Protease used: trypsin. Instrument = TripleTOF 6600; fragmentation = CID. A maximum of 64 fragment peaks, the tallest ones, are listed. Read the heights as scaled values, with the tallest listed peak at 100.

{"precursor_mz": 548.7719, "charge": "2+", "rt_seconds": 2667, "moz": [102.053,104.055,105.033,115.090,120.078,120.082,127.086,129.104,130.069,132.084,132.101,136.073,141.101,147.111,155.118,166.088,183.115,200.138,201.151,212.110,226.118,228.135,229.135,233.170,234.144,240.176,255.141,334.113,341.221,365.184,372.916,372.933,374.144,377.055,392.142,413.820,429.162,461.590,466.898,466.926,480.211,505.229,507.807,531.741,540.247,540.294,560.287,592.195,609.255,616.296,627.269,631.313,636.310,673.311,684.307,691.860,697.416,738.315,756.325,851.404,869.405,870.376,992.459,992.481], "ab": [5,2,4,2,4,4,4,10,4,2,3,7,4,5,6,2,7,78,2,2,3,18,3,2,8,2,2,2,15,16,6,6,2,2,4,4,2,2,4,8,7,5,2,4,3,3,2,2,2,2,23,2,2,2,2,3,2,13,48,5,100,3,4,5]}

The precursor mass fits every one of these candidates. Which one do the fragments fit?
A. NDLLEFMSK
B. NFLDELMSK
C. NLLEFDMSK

The answer is C.

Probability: 99%
Annotation:
104.055	imm(M)
120.082	imm(F)
129.104	y1-18
147.111	y1
200.138	a2
228.135	b2
234.144	y2
341.221	b3
365.184	y3
392.142	internal EFD
480.211	y4
505.229	internal LEFD
540.247	parent-17(2+)
627.269	y5
738.315	y6-18
756.325	y6
851.404	y7-18
869.405	y7